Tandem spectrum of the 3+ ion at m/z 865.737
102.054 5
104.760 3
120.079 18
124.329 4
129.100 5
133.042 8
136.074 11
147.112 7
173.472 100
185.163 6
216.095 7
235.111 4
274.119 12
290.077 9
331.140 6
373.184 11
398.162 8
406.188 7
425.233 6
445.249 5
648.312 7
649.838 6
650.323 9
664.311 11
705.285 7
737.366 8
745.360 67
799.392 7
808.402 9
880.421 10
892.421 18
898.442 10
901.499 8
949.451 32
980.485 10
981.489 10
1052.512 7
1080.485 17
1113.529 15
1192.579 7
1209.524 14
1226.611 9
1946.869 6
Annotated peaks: y3 +AC(+57.02)R (406.19), y5 +LE (648.31), y6 +P (745.36), y6^2 (373.18), y7 +F (892.42), y8 +G (949.45), y9 +M (1080.49), y10 +E (1209.52), b8 (799.39), b9 +V (898.44), b11 +SQ (1113.53), b12 +L (1226.61), b9-H2O (880.42), int(SQ) (216.10), int(LC(+57.02)) (274.12), int(C(+57.02)E) (290.08), int(PVLD) (425.23), E immonium (102.05), F immonium (120.08), C(cam) immonium (133.04)
Proposed peptides:
* APVLDDSTVSQLC(+57.02)EMGFPLEAC(+57.02)R: 99%
Calculated monoisotopic mass: 2594.1815 Da
Explained intensity: 53%
From protein: Ubiquitin carboxyl-terminal hydrolase (ROHU_019465, A0A498N1H3)
Protein positions: 630-652
Protein's organism: Labeo rohita

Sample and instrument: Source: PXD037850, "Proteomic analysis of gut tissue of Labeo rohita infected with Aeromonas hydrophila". organism=Labeo rohita. Experimental condition: material: intestine tissue; treatment: vehicle (PBS injection); time: 48 hours post infection. Digest: trypsin. Peptides were fragmented with HCD and the spectra were recorded on Orbitrap Fusion.